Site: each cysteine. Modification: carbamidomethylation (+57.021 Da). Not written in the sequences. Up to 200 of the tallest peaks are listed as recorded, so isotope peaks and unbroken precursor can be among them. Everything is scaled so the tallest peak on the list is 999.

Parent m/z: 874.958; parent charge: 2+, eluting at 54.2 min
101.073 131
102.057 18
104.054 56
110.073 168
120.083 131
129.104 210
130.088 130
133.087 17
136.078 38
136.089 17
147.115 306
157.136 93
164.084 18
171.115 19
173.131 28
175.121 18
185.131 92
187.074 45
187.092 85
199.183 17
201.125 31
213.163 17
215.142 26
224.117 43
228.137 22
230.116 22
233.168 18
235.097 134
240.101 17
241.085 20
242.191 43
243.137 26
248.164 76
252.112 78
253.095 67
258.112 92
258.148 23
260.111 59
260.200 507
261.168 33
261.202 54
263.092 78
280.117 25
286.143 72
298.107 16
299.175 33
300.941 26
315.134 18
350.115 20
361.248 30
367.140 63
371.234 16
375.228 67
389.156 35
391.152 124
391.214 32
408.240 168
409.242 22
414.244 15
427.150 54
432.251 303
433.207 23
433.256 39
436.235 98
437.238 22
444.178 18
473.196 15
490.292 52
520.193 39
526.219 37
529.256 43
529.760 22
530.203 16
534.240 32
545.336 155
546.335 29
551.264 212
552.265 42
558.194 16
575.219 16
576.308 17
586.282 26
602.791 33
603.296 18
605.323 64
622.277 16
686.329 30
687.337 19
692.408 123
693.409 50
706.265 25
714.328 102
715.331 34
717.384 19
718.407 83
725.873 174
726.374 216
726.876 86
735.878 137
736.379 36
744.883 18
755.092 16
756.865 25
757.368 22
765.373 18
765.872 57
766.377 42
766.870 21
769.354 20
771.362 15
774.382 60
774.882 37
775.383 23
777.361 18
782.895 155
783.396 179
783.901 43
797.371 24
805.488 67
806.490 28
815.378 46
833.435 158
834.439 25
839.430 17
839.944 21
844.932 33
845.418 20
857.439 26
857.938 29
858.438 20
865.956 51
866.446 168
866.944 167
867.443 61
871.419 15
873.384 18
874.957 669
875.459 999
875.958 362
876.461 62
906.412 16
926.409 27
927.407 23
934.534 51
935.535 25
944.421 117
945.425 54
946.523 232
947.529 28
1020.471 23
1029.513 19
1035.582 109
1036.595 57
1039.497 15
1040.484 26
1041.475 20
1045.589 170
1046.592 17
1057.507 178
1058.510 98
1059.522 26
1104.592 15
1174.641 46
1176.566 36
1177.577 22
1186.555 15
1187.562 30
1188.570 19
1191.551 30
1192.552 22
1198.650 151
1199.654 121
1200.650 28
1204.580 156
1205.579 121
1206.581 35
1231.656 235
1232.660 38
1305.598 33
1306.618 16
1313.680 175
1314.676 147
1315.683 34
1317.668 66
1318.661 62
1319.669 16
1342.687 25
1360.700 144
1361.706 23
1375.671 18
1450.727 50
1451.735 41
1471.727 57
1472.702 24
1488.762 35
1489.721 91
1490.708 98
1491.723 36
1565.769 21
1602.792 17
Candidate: ALNHDYTELFIGDIK (high)
PTMs: none | Elemental formula: C80H121N19O25 | Calculated monoisotopic mass: 1747.8781 Da
Ion assignments: 102.057 -> imm(E); 110.073 -> imm(H); 120.083 -> imm(F); 129.104 -> y1-H2O; 130.088 -> y1-NH3; 136.078 -> imm(Y); 147.115 -> y1; 157.136 -> a2; 171.115 -> internal IG; 185.131 -> b2; 215.142 -> internal EL-CO; 224.117 -> internal NH-CO; 228.137 -> internal LN; 242.191 -> y2-H2O; 243.137 -> internal EL; 252.112 -> internal NH; 253.095 -> internal HD; 260.200 -> y2; 261.202 -> y2 isotope; 286.143 -> internal IGD; 299.175 -> b3; 367.140 -> internal NHD; 375.228 -> y3; 408.240 -> a4; 409.242 -> a4 isotope; 414.244 -> y4-H2O; 432.251 -> y4; 433.256 -> y4 isotope; 436.235 -> b4; 437.238 -> b4 isotope; 529.256 -> b9^2+; 529.760 -> b9^2+ isotope; 530.203 -> internal NHDY; 534.240 -> b5-NH3; 545.336 -> y5; 546.335 -> y5 isotope; 551.264 -> b5; 552.265 -> b5 isotope; 602.791 -> b10^2+; 603.296 -> b10^2+ isotope; 692.408 -> y6; 693.409 -> y6 isotope; 714.328 -> b6; 715.331 -> b6 isotope; 725.873 -> y12^2+; 726.374 -> y12^2+ isotope; 726.876 -> y12^2+ 2nd isotope; 774.382 -> y13-NH3^2+; 774.882 -> y13-NH3^2+ isotope; 775.383 -> y13-NH3^2+ 2nd isotope; 782.895 -> y13^2+; 783.396 -> y13^2+ isotope; 783.901 -> y13^2+ 2nd isotope; 797.371 -> b7-H2O; 805.488 -> y7; 806.490 -> y7 isotope; 815.378 -> b7; 839.430 -> y14^2+; 865.956 -> prec-H2O^2+; 866.446 -> prec-NH3^2+; 866.944 -> prec-NH3^2+ isotope; 867.443 -> prec-NH3^2+ 2nd isotope; 874.957 -> prec^2+; 875.459 -> prec^2+ isotope; 875.958 -> prec^2+ 2nd isotope; 876.461 -> prec^2+ 3rd isotope; 926.409 -> b8-H2O; 927.407 -> b8-H2O isotope; 934.534 -> y8; 935.535 -> y8 isotope; 944.421 -> b8; 945.425 -> b8 isotope; 1029.513 -> a9; 1035.582 -> y9; 1039.497 -> b9-H2O; 1040.484 -> b9-NH3; 1057.507 -> b9; 1058.510 -> b9 isotope; 1059.522 -> b9 2nd isotope; 1198.650 -> y10; 1199.654 -> y10 isotope; 1200.650 -> y10 2nd isotope; 1204.580 -> b10; 1205.579 -> b10 isotope; 1206.581 -> b10 2nd isotope; 1313.680 -> y11; 1314.676 -> y11 isotope; 1315.683 -> y11 2nd isotope; 1317.668 -> b11; 1318.661 -> b11 isotope; 1319.669 -> b11 2nd isotope; 1450.727 -> y12; 1451.735 -> y12 isotope; 1489.721 -> b13; 1602.792 -> b14
Probable co-eluting peptide: MMQEGEVLDIDEITK [z=2] - 248.164 -> y2; 263.092 -> b2; 361.248 -> y3; 391.152 -> b3; 490.292 -> y4; 520.193 -> b4; 605.323 -> y5; 706.265 -> b6; 718.407 -> y6; 833.435 -> y7; 946.523 -> y8; 1045.589 -> y9; 1174.641 -> y10; 1231.656 -> y11; 1360.700 -> y12; 1488.762 -> y13

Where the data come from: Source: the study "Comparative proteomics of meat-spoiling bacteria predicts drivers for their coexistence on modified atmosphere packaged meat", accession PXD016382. The sample: material: bacterial cells; medium: meat simulation medium; time: exponential growth phase. Protease used: trypsin. Fragmentation: HCD; instrument: Q Exactive HF-X.